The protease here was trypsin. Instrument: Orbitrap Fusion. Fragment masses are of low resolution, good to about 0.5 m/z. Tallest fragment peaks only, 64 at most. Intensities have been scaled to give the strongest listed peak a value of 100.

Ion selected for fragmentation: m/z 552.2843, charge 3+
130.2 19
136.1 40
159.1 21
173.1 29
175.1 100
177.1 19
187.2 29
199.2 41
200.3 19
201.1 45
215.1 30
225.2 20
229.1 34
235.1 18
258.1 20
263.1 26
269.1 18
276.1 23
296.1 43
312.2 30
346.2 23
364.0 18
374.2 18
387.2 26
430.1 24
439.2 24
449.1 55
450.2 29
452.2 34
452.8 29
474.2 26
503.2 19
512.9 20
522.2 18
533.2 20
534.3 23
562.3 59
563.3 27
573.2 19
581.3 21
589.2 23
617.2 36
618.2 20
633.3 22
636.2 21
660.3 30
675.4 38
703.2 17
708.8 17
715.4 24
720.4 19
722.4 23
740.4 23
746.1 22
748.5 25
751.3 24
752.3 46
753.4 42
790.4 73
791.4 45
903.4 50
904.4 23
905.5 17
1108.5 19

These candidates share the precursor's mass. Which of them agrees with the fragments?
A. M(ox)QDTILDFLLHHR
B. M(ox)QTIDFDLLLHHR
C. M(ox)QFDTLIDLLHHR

M(ox)QFDTLIDLLHHR, candidate C.

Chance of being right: 0.99
Fragment ions:
175.1	y1
225.2	y3++
276.1	b2
312.2	y2
449.1	y3
452.2	y7++
562.3	y4
563.3	y4 isotope
617.2	y10++
675.4	y5
752.3	b6
790.4	y6
791.4	y6 isotope
903.4	y7
904.4	y7 isotope